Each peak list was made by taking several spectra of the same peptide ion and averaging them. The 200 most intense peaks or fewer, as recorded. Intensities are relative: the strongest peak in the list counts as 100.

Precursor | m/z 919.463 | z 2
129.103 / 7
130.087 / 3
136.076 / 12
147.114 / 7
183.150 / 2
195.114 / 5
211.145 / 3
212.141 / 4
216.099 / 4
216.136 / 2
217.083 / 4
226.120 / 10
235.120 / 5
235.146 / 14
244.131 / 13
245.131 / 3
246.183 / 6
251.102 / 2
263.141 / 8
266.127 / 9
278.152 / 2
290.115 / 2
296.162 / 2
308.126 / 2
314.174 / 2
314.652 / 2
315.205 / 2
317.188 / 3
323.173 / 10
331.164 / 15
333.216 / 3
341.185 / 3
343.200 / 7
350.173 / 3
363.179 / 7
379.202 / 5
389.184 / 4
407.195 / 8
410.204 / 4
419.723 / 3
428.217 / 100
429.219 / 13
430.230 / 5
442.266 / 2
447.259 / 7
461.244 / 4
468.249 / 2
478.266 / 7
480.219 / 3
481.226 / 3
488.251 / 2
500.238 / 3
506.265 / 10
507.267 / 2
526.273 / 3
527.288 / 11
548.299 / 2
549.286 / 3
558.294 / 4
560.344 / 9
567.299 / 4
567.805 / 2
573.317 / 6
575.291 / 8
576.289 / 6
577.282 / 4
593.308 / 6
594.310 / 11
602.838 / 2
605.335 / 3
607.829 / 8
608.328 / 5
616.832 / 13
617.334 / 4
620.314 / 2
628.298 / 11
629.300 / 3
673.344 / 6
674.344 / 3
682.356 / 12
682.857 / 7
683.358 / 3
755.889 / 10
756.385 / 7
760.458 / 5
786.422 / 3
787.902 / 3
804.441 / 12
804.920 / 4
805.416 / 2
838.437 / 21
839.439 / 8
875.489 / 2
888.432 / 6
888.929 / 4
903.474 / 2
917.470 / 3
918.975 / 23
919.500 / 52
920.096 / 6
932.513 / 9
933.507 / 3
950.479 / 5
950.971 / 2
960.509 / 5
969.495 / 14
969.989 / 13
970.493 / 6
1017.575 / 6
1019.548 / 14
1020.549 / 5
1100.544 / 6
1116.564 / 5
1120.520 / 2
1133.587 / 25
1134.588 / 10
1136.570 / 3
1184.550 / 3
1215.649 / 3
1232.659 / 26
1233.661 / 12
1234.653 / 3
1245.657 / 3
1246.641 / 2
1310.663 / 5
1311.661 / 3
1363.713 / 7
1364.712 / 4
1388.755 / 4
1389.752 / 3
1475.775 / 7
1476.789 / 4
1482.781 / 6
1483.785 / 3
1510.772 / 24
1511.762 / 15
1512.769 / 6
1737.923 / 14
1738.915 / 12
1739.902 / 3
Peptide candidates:
  [+100.0160]-VYSGVVNSGDTVLNSVK | 0.99
Modified residues: succinylation on the N-terminus | Calculated mass: 1836.9105 Da | Cleavages seen: 13 of 16 | Protein: Elongation factor G (fusA, P0A6M8) | Location: 338-354
Annotation:
129.103,y1-H2O
130.087,y1-NH3
136.076,immonium Y
147.114,y1
226.120,internal-SGV-H2O
244.131,internal-SGV
245.131,internal-SGV isotope
246.183,y2
290.115,internal-YSG-H2O
308.126,internal-YSG
315.205,y3-H2O
333.216,y3
343.200,internal-SGVV
407.195,internal-YSGV
430.230,y4-NH3
447.259,y4
558.294,y11-H2O++
560.344,y5
567.299,y11++
567.805,y11++ isotope
607.829,y12-H2O++
608.328,y12-H2O++ isotope
616.832,y12++
617.334,y12++ isotope
760.458,y7
875.489,y8
932.513,y9
933.507,y9 isotope
1019.548,y10
1020.549,y10 isotope
1116.564,y11-NH3
1133.587,y11
1134.588,y11 isotope
1232.659,y12
1233.661,y12 isotope
1234.653,y12 2nd isotope
1388.755,y14
1389.752,y14 isotope
1475.775,y15
1476.789,y15 isotope

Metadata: organism=Escherichia coli. Peptides were fragmented with HCD.